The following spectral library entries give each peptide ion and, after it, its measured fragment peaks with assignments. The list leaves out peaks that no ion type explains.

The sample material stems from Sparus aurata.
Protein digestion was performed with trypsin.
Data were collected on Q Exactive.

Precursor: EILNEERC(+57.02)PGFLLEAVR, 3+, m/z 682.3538
175.118 37 y1
215.138 100 a2
243.133 36 b2
345.223 20 y3
474.265 26 y4
587.348 46 y5
659.357 12 y11^2
700.433 24 y6
723.876 36 y12^2
788.399 25 y13^2
845.418 71 y14^2
893.448 11 y15-NH3^2
901.960 77 y15^2
904.520 12 y8
1001.573 14 y9
Confidence: confident, 99%

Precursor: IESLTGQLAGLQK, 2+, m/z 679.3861
129.102 86 y1-H2O
130.086 43 y1-NH3
147.113 50 y1
215.139 100 a2
243.134 55 b2
312.155 53 b3-H2O
388.255 34 y3
445.276 63 y4
814.475 70 y8
915.518 54 y9
1115.636 58 y11
Confidence: confident, 99%

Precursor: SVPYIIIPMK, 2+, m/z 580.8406
84.081 24 K-NH3 immonium
86.097 100 L/I immonium
104.053 11 M immonium
129.102 31 y1-H2O
130.086 15 y1-NH3
136.075 23 Y immonium
147.112 33 y1
159.112 66 a2
187.107 13 b2
199.180 6 internal-II-CO
201.105 4 internal-PM-CO
227.174 6 internal-II
229.100 8 internal-PM
249.159 4 internal-YI-CO
261.122 52 y2-NH3
277.153 7 internal-YI
278.151 6 y2
357.193 4 y3-H2O
374.206 32 internal-PYI
375.204 92 y3
390.237 8 internal-YII
487.290 25 internal-PYII
487.789 28 y8^2
488.290 38 y4
600.373 11 internal-PYIII
601.372 19 y5
714.454 29 y6
877.517 22 y7
974.569 8 y8
Confidence: confident, 99%